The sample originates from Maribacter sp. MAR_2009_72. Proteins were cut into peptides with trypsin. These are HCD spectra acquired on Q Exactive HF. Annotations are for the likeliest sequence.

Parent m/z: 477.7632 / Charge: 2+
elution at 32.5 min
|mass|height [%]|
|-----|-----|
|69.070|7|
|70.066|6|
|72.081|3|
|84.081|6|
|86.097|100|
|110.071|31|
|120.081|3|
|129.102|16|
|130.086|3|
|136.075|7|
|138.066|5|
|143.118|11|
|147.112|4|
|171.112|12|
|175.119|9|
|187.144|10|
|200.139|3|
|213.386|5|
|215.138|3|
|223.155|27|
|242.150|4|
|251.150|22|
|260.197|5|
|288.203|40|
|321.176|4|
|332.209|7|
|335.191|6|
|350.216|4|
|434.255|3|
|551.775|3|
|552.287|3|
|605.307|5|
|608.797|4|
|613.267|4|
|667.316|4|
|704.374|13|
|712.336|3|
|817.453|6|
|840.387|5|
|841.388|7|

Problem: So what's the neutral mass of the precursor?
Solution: A neutral mass of 953.512 Da follows from (m/z − 1.00728) × 2.

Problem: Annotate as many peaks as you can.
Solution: [(175.119, "y1"), (288.203, "y2"), (605.307, "y5"), (704.374, "y6"), (817.453, "y7"), (251.150, "b2"), (350.216, "b3"), (552.287, "b5"), (667.316, "b6"), (332.209, "b3-H2O"), (223.155, "a2"), (143.118, "int VA-CO"), (171.112, "int VA"), (72.081, "imm V"), (86.097, "imm L/I"), (110.071, "imm H")]

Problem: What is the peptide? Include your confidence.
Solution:
1. HLVAMDIR | secure

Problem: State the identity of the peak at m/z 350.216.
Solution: m/z 350.216 corresponds to b3, i.e. the first 3 residues (HLV), charge 1+.

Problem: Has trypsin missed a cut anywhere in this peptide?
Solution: None present.

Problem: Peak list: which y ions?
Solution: y1, y2, y5, y6 and y7.

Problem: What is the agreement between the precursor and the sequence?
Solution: Against the calculated m/z of 477.7631, the error is +0.2 ppm.